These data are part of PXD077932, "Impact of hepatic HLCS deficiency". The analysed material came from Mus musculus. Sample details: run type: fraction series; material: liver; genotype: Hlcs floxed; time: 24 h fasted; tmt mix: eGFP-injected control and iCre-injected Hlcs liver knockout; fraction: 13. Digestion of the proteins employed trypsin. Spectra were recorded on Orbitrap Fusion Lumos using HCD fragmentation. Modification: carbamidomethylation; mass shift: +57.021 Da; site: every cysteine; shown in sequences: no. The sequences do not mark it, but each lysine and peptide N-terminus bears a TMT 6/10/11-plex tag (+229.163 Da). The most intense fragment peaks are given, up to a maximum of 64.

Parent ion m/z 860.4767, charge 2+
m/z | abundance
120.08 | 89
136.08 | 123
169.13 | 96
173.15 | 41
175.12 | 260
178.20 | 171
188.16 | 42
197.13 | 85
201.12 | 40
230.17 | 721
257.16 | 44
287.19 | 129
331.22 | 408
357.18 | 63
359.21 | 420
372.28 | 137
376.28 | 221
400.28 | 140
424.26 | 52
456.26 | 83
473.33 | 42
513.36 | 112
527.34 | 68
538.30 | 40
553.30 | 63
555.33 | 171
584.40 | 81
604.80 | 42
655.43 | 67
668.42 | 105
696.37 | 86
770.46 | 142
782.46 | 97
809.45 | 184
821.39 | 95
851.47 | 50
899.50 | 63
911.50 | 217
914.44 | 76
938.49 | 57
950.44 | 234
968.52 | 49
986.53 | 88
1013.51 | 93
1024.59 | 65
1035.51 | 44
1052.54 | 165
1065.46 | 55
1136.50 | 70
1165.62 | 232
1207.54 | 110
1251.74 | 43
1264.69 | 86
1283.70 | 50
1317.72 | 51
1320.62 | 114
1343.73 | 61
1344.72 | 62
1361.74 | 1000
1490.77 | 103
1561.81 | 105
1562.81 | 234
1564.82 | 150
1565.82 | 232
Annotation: y1 175.12 | y4 538.30 | y6 696.37 | y7 809.45 | y8 938.49 | y9 1052.54 | y10 1165.62 | y11 1264.69 | y12 1361.74 | b1 359.21 | b2 456.26 | b3 555.33 | b4 668.42 | b5 782.46 | b6 911.50 | b7 1024.59 | b10 1283.70 | y2-NH3 257.16 | y9-NH3 1035.51 | y12-H2O 1343.73 | y12-NH3 1344.72 | a1 331.22 | a3 527.34 | precursor-H2O++ 851.47 | internal PV-CO 169.13 | internal PV 197.13 | internal IS 201.12 | internal LNE 357.18 | internal PVLN 424.26 | internal PVLNE 553.30 | imm(Y) 136.08 | intact tag 230.17
Peptide call: EPVLNEISATYVR
Probability correct: 0.99
Molecular formula: C74[13C]4H127N18[15N]O24
Intensity explained: 61%
Cleavages seen: 10 of 12
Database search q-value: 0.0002
From protein: Nicotinamide/nicotinic acid mononucleotide adenylyltransferase 3 (Nmnat3, Q99JR6)
Location: 193-205
Taxon: Mus musculus
Precursor neutral mass: 1718.939 Da
Order not fixed by the main ion series: S8-A9, Y11-V12